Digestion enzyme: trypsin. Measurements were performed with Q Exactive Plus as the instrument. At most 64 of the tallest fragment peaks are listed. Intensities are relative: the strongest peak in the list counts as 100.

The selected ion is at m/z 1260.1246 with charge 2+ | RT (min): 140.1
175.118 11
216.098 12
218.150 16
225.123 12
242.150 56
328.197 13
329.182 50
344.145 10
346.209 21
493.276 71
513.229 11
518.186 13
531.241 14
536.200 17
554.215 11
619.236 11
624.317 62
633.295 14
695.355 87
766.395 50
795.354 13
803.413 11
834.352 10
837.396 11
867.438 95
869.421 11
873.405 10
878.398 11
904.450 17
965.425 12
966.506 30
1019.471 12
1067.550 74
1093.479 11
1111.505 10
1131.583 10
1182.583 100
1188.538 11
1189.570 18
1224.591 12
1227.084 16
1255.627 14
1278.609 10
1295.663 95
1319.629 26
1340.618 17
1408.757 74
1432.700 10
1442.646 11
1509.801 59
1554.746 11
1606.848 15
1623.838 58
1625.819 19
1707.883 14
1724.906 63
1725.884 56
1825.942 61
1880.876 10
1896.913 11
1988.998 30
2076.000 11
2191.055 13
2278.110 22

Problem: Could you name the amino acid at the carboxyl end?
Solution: Lysine, symbol K.

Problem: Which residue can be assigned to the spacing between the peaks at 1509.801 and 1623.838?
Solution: Gap of 114.037 observed, consistent with residue mass 114.043 for asparagine (N).

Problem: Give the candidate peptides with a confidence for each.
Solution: LQSN[Deamidated]SYTTNTLLDTVTAAMFQAK (95%)

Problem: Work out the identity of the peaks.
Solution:
218.150  y2
346.209  y3
493.276  y4
624.317  y5
695.355  y6
766.395  y7
867.438  y8
966.506  y9
1067.550  y10
1182.583  y11
1295.663  y12
1408.757  y13
1509.801  y14
1623.838  y15
1724.906  y16
1825.942  y17
1988.998  y18
2191.055  y20
2278.110  y21
242.150  b2
329.182  b3
531.241  b5
795.354  b7
1111.505  b10
328.197  y3-H2O
803.413  y15-H2O²⁺
1707.883  y16-NH3
225.123  b2-NH3
513.229  b5-H2O
878.398  b8-H2O
1093.479  b10-H2O
216.098  int. QS

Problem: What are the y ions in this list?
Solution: y2, y3, y4, y5, y6, y7, y8, y9, y10, y11, y12, y13, y14, y15, y16, y17, y18, y20 and y21.

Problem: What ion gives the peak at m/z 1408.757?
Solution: m/z 1408.757 corresponds to y13, i.e. the last 13 residues (LLDTVTAAMFQAK), charge 1+.

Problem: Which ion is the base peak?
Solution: The ion at m/z 1182.583 is y11, corresponding to the last 11 residues (DTVTAAMFQAK), charge 1+.

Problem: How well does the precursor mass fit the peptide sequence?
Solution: m/z (calc) = 1260.1203; error = +3.4 ppm.